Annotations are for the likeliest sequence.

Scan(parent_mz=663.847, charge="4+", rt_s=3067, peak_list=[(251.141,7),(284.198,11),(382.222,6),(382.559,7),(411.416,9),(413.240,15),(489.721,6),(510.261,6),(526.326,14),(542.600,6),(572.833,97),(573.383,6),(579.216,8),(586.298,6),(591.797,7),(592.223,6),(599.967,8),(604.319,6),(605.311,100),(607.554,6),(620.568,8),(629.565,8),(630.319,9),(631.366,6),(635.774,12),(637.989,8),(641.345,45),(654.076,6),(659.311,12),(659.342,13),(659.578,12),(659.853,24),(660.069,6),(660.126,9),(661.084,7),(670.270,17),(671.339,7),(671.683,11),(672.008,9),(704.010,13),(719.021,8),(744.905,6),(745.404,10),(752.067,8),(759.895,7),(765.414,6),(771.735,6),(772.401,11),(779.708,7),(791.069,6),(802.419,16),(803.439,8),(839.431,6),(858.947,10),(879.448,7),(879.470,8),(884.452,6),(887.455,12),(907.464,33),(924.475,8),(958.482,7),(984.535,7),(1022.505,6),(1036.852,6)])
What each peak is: 572.833 [y10^2+], 382.222 [y10^3+], 858.947 [y15^2+], 907.464 [y16^2+ +P], 605.311 [y16^3+], 671.339 [y18^3+ +PT], 284.198 [b2 +[Carbamidomethyl]-LL], 413.240 [b3 +E], 526.326 [b4 +L], 641.345 [b5 +D], 659.342 [parent-H2O^4+], 659.578 [parent-NH3^4+], 670.270 [PNDDLD internal], 382.559 [y10^3+ 13C]
Top hit: [Carbamidomethyl]-LLELDPTPNDDLDPGTRKPVSFR
Match confidence: possible, 40%
Alternative assignments: n/a
Measured neutral mass: 2651.359 Da

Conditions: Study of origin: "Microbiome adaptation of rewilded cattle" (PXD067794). The sample under study is from Bos taurus. The study examines the gut microbiome of a herd of rewilded cattle foraging on forest plants, grasses and seaweeds, using metagenomics, metaproteomics and plant DNA sequencing. Faecal samples from one collection period were analysed by metaproteomics to see which forages are digested and how microbial functions look. The sample: material: feces; setting: rewilded free-ranging herd, forest and coastal foraging; extract: microbial cell protein, in-gel tryptic digest. The digesting enzyme was trypsin. Instrument: timsTOF Pro.